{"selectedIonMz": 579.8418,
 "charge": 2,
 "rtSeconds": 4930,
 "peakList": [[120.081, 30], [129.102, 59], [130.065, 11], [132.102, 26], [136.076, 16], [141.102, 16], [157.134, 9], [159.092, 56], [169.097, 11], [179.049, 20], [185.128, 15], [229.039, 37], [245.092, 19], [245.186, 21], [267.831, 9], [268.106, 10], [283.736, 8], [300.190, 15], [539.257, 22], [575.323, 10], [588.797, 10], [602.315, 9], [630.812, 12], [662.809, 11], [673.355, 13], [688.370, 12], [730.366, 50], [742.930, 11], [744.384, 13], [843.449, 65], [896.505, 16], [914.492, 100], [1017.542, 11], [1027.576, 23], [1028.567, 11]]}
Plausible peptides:
1. KGTDTVAGLALI, probability 99%
Elemental formula: C51H91N13O17 | Calculated monoisotopic mass: 1157.6656 Da | Mass error: +3.0 ppm | Intensity explained: 44% | Backbone bonds with an ion: 6 of 11 | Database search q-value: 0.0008 | Protein match: Nicotinamide phosphoribosyltransferase (NAMPT, P43490) | Protein positions: 216-227 | Observed mass: 1157.669 Da | Stretches of unproven order: K1-V6
Fragment matches:
- 914.49: b10
- 843.45: b9
- 730.37: b8
- 132.10: y1
- 1027.58: b11
- 245.19: y2
- 185.13: internal-LA
- 673.36: b7
- 169.10: b2-NH3
- 157.13: internal-LA-CO
- 602.32: b6

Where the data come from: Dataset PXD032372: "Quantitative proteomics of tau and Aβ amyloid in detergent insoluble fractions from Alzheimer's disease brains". Sample organism: Homo sapiens. Conditions of this sample: material: frontal cortex; clinical group: Alzheimer's disease. Digestion protease: Lys-N. Setup: Orbitrap Eclipse, HCD.